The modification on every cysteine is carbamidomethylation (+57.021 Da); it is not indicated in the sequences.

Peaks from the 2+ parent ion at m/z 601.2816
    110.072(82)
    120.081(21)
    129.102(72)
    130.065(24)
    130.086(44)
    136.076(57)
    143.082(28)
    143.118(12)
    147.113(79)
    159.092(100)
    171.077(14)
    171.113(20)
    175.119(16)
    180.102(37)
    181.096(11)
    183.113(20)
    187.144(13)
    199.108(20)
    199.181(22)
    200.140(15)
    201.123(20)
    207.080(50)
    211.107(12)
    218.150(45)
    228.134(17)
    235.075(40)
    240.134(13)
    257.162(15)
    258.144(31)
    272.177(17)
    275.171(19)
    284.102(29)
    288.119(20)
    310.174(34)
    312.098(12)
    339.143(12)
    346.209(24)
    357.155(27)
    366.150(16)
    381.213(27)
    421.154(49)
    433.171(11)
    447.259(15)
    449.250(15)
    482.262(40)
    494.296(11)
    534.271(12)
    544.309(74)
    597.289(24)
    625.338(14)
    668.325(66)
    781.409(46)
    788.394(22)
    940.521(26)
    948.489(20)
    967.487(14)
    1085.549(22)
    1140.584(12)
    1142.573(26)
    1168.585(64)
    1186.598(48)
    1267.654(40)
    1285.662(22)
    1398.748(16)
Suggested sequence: M[Oxidation]SWIADTYAK - 99%
Modified residues: oxidation on M1; Chemical formula: C54H80N12O17S; Precursor mass error: +0.1 ppm; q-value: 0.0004; Observed mass: 1200.549 Da; Cleavage: one end was not made by the enzyme
Fragment annotation: y(1)-H2O (129.10) | y(1)-NH3 (130.09) | imm Y (136.08) | y(1) (147.11) | imm W (159.09) | b(2)-CH4SO (171.08) | y(2)-H2O (200.14) | y(2)-NH3 (201.12) | a(2) (207.08) | y(2) (218.15) | b(2) (235.08) | internal ADT (288.12) | b(3)-CH4SO (357.16) | y(3) (381.21) | b(3) (421.15) | y(4) (482.26) | y(5) (597.29) | y(6) (668.33) | y(7) (781.41) | y(8) (967.49)

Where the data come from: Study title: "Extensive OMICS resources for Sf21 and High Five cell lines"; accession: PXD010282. Organisms in this study: Spodoptera frugiperda and Trichoplusia ni. The sample: strain: Sf21; material: cells; extract: tryptic peptides, high pH reversed-phase prefractionated; method: MaxQuant Andromeda peak list, HCD FTMS. Digestion of the proteins employed trypsin. Multiply charged fragments may be listed at their singly charged m/z, since the data were charge-deconvoluted.